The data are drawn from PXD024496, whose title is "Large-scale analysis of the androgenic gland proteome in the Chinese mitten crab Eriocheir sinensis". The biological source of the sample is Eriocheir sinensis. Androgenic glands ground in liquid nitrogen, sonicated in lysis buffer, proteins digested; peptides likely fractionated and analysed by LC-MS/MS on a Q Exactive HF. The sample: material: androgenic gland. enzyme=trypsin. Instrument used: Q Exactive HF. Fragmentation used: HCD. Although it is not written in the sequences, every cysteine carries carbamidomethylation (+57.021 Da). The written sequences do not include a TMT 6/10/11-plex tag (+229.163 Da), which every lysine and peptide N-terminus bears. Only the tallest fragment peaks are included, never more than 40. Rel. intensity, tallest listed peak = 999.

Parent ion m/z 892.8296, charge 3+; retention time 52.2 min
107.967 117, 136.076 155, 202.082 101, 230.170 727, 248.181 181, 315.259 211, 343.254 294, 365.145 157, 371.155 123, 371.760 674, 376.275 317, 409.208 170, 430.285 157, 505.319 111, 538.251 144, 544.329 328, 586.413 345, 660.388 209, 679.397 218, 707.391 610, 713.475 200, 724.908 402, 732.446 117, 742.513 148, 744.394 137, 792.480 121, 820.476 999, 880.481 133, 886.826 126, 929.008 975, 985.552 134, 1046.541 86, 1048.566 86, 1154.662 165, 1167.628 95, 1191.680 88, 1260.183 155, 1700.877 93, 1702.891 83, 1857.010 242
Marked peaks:
376.275,y1 +K
505.319,y2 +E
732.446,y4 +NL
1048.566,y7 +CGV
713.475,b5
1154.662,b10
886.826,parent-H2O^3+
230.170,whole tag
Top hit: VIISAPSADAPMFVCGVNLEK (confidence 0.75)
Precursor neutral mass: 2675.467 Da